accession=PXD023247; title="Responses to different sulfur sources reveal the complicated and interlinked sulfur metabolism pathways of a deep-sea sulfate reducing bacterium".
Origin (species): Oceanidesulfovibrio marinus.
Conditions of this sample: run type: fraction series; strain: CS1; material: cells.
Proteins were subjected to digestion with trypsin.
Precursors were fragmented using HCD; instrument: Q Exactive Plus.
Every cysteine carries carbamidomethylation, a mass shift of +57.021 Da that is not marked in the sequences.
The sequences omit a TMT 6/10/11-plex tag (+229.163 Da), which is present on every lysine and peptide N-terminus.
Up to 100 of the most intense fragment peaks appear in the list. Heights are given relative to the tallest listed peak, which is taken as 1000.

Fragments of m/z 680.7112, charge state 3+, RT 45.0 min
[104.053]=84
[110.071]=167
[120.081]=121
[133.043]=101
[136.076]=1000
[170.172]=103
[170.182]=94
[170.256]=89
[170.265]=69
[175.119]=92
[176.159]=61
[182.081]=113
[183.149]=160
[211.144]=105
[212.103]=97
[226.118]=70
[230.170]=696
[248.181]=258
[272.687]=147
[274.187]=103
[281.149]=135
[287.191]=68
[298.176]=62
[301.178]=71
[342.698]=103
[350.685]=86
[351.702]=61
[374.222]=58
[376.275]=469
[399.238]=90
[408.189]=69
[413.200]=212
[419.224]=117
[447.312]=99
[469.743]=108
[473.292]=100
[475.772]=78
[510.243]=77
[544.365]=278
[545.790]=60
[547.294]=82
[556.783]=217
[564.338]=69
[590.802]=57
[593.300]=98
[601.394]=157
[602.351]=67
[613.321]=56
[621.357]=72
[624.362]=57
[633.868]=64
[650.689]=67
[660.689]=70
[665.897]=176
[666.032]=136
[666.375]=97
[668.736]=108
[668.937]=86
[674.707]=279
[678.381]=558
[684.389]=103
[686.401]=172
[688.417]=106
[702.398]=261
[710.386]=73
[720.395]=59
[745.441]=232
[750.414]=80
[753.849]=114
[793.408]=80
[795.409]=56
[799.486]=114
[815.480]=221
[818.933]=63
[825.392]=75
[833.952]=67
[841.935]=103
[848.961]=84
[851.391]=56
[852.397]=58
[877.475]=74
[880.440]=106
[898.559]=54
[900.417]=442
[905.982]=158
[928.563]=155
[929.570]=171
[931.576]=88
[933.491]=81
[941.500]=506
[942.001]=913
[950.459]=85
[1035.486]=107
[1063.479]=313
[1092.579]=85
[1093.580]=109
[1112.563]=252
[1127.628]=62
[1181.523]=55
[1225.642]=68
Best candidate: not identified
Measured neutral mass: 2039.112 Da